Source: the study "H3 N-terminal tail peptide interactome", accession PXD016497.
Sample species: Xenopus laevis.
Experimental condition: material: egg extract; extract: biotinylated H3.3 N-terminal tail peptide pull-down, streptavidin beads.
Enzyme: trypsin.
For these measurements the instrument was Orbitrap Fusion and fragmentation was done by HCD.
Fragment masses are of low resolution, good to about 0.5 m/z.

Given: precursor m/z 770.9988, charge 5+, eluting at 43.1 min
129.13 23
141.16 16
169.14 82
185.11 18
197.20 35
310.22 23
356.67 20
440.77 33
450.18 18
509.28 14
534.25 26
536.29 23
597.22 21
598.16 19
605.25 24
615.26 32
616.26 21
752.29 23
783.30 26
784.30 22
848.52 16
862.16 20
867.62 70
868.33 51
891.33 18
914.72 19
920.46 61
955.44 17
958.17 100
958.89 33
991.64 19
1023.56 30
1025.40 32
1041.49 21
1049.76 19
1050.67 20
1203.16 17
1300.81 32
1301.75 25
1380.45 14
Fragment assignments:
y6: 534.25
y7 +A: 605.25
y8 +F: 752.29
y18++: 848.52
y21++ +PKK: 1025.40
y26++: 1300.81
y26+++: 867.62
y27+++ +A: 891.33
y28+++ +S: 920.46
y29+++ +L: 958.17
y31+++ +PV: 1023.56
b6: 615.26
b7++ +P: 356.67
b8 +A: 783.30
b9++ +P: 440.77
y1-H2O: 129.13
b6-H2O: 597.22
Peptide: QGQETAPAPVLSAPVLNKPKKPLGSGNTDDSFAGGSEGK with an M+1 precursor, probability 80%
Observed mass: 3849.958 Da (M+1 peak)